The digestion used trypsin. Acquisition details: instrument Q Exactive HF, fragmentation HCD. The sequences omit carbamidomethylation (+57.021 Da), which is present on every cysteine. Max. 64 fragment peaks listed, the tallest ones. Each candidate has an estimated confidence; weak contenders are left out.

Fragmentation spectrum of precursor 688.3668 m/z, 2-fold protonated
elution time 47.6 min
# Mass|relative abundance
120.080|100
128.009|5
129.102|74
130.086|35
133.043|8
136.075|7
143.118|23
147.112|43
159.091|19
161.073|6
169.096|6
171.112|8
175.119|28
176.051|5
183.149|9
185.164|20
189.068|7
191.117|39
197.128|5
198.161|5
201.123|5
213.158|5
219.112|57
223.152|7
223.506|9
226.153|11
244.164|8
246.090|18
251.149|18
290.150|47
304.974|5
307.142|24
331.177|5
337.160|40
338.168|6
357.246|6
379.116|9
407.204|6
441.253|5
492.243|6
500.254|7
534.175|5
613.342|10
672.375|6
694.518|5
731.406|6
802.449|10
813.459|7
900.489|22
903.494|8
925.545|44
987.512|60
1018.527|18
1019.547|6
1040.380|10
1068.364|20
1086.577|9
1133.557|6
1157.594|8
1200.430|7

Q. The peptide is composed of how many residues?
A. The peptide is 13 residues long.

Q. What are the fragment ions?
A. [(175.119, "y1"), (500.254, "y4"), (613.342, "y5"), (813.459, "y7"), (900.489, "y8"), (987.512, "y9"), (1086.577, "y10"), (219.112, "b2"), (290.150, "b3"), (191.117, "a2"), (120.080, "F immonium")]

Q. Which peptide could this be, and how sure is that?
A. AFAVSSSLITHSR (confident, 99%)

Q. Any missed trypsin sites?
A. No missed cleavages.

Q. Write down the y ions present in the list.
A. y1, y4, y5, y7, y8, y9 and y10.